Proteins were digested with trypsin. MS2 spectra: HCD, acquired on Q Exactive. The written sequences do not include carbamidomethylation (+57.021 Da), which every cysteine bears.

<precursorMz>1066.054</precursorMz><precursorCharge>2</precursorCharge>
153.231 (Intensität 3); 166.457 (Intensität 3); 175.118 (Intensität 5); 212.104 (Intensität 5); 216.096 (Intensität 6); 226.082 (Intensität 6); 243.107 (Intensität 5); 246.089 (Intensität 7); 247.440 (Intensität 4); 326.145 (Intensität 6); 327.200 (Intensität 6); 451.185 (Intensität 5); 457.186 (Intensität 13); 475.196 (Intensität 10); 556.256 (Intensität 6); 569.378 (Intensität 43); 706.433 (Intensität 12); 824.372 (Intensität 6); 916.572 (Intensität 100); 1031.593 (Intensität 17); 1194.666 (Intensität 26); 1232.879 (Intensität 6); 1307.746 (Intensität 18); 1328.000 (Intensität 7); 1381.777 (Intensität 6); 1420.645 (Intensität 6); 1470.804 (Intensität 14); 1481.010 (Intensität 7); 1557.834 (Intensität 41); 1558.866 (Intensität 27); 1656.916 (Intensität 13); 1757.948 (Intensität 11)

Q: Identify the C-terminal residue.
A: Arginine (R)

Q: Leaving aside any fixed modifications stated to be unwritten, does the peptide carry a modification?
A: No, nothing to report.

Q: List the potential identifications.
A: MNQTVSYLYDPLHPAILR
Posterior probability: 99%
Alternative assignments: n/a

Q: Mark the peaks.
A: 175.118 -> y1; 243.107 -> int NQ; 246.089 -> b2; 457.186 -> b4-H2O; 475.196 -> b4; 556.256 -> b5-H2O; 569.378 -> y5; 706.433 -> y6; 824.372 -> b7; 916.572 -> y8; 1031.593 -> y9; 1194.666 -> y10; 1307.746 -> y11; 1470.804 -> y12; 1557.834 -> y13; 1656.916 -> y14; 1757.948 -> y15